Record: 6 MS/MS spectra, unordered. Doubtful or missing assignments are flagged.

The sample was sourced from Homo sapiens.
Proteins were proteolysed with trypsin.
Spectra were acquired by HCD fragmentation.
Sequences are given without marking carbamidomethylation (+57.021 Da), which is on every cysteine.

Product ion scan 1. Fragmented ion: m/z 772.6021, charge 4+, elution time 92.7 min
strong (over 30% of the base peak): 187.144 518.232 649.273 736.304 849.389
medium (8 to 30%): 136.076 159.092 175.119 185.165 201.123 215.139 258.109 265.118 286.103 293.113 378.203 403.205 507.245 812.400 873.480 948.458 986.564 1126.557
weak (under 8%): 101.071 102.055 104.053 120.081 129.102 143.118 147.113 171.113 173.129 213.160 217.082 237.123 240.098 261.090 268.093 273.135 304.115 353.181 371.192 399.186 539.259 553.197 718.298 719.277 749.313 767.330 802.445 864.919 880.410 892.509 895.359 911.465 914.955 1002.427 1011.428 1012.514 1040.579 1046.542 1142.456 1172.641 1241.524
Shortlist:
1. TLYEMELSQMQSHASDTSVVLSMDNNR as its M+1 isotope (fairly high, 90%)
Backbone bonds with an ion: 12 of 26
Identified fragments:
  101.071 imm(Q)
  102.055 imm(E)
  104.053 imm(M)
  136.076 imm(Y)
  173.129 int(LS-28)
  175.119 y1
  185.165 int(VL-28)
  187.144 a2
  201.123 int(LS)
  213.160 int(VL)
  215.139 b2
  217.082 int(DT)
  261.090 int(EM)
  265.118 int(YE-28)
  286.103 int(SDT-18)
  293.113 int(YE)
  304.115 int(SDT)
  378.203 b3
  403.205 y3
  507.245 b4
  518.232 y4
  553.197 int(YEME)
  649.273 y5
  718.298 y6-18
  719.277 y6-17
  736.304 y6
  749.313 b6-18
  767.330 b6
  849.389 y7
  880.410 b7
  948.458 y8
  1011.428 b18-18^2

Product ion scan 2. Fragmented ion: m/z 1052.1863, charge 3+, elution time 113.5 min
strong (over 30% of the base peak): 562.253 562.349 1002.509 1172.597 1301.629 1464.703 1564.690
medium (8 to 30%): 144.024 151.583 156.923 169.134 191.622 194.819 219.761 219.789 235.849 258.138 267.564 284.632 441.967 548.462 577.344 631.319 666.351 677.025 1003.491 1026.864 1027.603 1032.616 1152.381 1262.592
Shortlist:
1. RTLSSSTQASIEIDSLYEGIDFYTSITR as its M+1 isotope (very low, 30%)
2. RTLSSSTQ(deam)ASIEIDSLYEGIDFYTSITR (very low, 30%)
Either deamidation, or the instrument picked a heavier isotope.
Identified fragments, taking the likeliest candidate:
  631.319 b12^2
  1002.509 y8
  1172.597 y10
  1301.629 y11
  1464.703 y12

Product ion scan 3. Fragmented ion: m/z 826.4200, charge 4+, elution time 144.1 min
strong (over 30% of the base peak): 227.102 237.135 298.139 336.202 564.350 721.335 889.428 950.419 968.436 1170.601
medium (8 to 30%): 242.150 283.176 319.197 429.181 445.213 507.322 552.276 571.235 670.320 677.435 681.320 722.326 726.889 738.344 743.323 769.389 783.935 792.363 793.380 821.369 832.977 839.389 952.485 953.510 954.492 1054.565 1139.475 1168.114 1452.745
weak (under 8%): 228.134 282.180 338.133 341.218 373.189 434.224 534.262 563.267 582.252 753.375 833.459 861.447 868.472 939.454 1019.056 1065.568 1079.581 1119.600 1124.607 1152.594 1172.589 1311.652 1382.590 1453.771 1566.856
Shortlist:
1. VHVSEEGTEPEAMLQVLGPKPALPAGTEDTAK as its M+1 isotope (fairly high, 85%)
Backbone bonds with an ion: 17 of 31
Identified fragments:
  227.102 int(EP)
  228.134 int(QV)
  237.135 b2
  242.150 int(LQ)
  282.180 int(PAL)
  283.176 int(GPK)
  298.139 int(PEA)
  319.197 y3
  336.202 b3
  341.218 int(LQV)
  373.189 int(MLQ)
  429.181 int(PEAM)
  434.224 y4
  445.213 y9^2
  534.262 b5-18
  552.276 b5
  563.267 y5
  571.235 int(PAGTED)
  670.320 int(PEAMLQ)
  681.320 b6
  721.335 y7
  726.889 y15^2
  738.344 b7
  792.363 y8
  821.369 b8-18
  839.389 b8
  889.428 y9
  950.419 b9-18
  968.436 b9
  1019.056 y20^2
  1054.565 y21^2
  1152.594 y12-18
  1170.601 y12

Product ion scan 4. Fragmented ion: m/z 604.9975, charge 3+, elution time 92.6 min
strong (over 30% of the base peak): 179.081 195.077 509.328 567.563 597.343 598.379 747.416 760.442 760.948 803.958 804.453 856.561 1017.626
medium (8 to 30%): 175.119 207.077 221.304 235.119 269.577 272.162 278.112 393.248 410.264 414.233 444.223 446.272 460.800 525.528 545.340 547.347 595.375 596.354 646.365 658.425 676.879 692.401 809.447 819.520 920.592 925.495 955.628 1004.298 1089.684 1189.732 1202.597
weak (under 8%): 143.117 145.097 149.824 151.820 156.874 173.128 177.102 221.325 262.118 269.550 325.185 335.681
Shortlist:
1. (carb)-YSGLCPHVVVLVATVR (high, 99%)
Precursor mass error: -0.5 ppm; Backbone bonds with an ion: 9 of 15
Identified fragments:
  175.119 y1
  179.081 a1
  207.077 b1
  272.162 int(VAT)
  446.272 y4
  545.340 y5
  595.375 y11^2
  658.425 y6
  760.442 y14^2
  760.948 y14^2 isotope
  803.958 y15^2
  804.453 y15^2 isotope
  856.561 y8
  955.628 y9
  1189.732 y11

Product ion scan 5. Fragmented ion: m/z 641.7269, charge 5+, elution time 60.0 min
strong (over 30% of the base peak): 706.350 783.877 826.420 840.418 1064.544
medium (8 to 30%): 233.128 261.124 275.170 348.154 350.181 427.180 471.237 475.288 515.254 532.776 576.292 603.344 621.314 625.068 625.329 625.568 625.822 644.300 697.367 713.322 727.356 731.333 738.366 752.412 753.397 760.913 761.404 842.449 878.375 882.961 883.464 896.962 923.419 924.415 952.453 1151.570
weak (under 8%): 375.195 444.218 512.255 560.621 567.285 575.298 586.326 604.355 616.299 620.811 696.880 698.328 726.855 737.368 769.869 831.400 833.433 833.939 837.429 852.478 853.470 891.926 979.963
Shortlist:
1. RPEIPTEQSREENLIPYSPDVQIHAER as its M+1 isotope (fairly high, 90%)
Backbone bonds with an ion: 9 of 26
Identified fragments:
  233.128 int(PY-28)
  261.124 int(PY)
  348.154 int(PYS)
  375.195 y3
  471.237 y12^3
  512.255 y4
  532.776 y9^2
  560.621 b14^3
  567.285 y10-18^2
  576.292 y10^2
  706.350 y12^2
  726.855 b12^2
  727.356 b12^2 isotope
  753.397 y6
  783.877 b13^2
  840.418 b14^2
  896.962 b15^2
  1064.544 y9
  1151.570 y10

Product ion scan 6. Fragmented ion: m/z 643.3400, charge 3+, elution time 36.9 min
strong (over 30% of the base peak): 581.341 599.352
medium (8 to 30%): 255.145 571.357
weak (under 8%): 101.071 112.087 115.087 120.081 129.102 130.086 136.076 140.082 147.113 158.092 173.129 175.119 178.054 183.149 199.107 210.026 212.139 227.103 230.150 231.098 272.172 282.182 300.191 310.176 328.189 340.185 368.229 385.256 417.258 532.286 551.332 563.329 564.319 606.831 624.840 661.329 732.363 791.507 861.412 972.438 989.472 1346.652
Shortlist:
1. KPEILPLFQEAEDKNR as its M+1 isotope (medium, 80%)
2. KPEILPLFQ(deam)EAEDKNR (very low, 10%)
Either deamidation, or the instrument picked a heavier isotope.
Identified fragments, taking the likeliest candidate:
  101.071 imm(Q)
  112.087 imm(R-17)
  120.081 imm(F)
  158.092 y1-17
  175.119 y1
  282.182 b5-18^2
  417.258 y3
  532.286 y4
  661.329 y5
  732.363 y6
  791.507 b7
  861.412 y7
  972.438 y8-17
  989.472 y8